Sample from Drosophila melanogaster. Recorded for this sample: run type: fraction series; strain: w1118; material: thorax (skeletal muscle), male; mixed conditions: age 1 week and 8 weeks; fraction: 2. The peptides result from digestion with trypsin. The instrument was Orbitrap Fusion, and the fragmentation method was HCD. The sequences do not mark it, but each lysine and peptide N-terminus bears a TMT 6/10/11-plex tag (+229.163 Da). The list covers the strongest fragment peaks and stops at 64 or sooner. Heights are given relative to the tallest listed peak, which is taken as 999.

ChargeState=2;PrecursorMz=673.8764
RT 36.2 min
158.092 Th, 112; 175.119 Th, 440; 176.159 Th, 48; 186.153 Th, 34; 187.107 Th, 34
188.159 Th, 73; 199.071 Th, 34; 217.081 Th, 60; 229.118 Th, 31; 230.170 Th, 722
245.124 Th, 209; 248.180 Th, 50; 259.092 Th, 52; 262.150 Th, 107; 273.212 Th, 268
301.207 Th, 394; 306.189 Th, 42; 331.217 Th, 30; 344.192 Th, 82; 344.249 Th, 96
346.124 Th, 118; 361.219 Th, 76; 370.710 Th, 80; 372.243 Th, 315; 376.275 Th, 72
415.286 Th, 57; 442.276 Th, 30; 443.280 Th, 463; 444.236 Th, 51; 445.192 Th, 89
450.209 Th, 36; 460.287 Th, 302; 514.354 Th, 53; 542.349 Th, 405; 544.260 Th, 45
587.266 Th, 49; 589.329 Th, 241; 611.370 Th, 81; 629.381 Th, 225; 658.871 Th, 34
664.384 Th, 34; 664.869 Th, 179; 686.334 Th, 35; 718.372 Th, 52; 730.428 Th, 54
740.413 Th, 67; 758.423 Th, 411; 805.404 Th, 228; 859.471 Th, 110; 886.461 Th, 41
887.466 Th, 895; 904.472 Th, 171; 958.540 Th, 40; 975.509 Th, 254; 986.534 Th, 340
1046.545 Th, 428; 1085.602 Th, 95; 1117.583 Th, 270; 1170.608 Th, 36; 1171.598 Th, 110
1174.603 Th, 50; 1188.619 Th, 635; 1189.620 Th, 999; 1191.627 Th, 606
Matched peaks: y1 +R at 175.12; y2 +S at 262.15; y3 +V at 361.22; y4 +V at 460.29; y5 +E at 589.33; y6 +E at 718.37; y7 +S at 805.40; y8 +V at 904.47; y9 +A at 975.51; y10 +A at 1046.55; b1 +A at 301.21; b2 +A at 372.24; b3 +A at 443.28; b4 +V at 542.35; b5 +S at 629.38; b6 +E at 758.42; b7 +E at 887.47; b8 +V at 986.53; b9 +V at 1085.60; y1-NH3 at 158.09; y2-NH3 at 245.12; y3-NH3 at 344.19; y4-H2O at 442.28; y8-H2O at 886.46; b5-H2O at 611.37; b6-H2O at 740.41; a1 at 273.21; a2 at 344.25; a3 at 415.29; a4 at 514.35; a6 at 730.43; a7 at 859.47; a8 at 958.54; p-H2O^2+ at 664.87; internal VS at 187.11; internal SE-H2O at 199.07; internal SE at 217.08; internal EV at 229.12; internal EE at 259.09; internal SEE at 346.12; internal VSEE at 445.19; cleaved tag at 230.17
Best match: AAAVSEEVVSR, 0.99
Formula: C54[13C]4H100N15[15N]O20
Calculated mass: 1345.7404 Da
Intensity explained: 71%
Bond coverage: 10 of 10
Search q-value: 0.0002
Species: Drosophila melanogaster
Neutral mass: 1345.738 Da
Residues whose order the peaks leave open: none